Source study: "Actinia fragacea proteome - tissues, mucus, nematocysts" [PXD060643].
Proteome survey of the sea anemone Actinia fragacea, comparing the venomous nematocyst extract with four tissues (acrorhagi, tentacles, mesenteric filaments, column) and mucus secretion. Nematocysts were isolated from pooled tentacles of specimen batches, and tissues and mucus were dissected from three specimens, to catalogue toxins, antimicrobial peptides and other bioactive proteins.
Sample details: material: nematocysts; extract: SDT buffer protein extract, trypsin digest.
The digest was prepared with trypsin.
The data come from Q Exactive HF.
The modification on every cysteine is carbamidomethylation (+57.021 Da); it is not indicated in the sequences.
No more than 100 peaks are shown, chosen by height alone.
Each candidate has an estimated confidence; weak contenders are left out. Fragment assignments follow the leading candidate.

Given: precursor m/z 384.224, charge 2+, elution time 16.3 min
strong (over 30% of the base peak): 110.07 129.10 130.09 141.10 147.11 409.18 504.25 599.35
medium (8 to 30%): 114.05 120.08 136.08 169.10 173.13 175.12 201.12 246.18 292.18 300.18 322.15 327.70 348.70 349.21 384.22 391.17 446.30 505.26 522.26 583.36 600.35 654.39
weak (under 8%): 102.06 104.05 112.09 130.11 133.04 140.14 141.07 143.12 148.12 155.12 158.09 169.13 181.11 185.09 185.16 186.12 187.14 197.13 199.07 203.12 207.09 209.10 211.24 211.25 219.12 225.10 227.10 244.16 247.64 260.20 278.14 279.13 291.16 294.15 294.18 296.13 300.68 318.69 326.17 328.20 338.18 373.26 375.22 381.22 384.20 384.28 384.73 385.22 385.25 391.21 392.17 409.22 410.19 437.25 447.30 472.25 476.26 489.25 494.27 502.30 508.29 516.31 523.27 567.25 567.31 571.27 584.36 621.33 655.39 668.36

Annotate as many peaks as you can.
y_1 +R 175.12; y_3 +VV 373.26; y_4 +E 502.30; y_5 +P 599.35; y_5++ 300.18; y_6++ +P 348.70; b_2 +AP 169.10; y_1-NH3 158.09; a_2 141.10; p-H2O++ 375.22; p++ 384.22; PEV internal 326.17; E immonium 102.06; R-NH3 immonium 112.09; y_5++ isotope 300.68; y_6++ isotope 349.21; p++ isotope 384.73; y_5 isotope 600.35

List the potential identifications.
APPEVVR (high, 99%)

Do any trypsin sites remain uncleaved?
The peptide contains none.

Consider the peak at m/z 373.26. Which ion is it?
The signal at m/z 373.26 corresponds to y_3, namely the last 3 residues (VVR), charge 1+.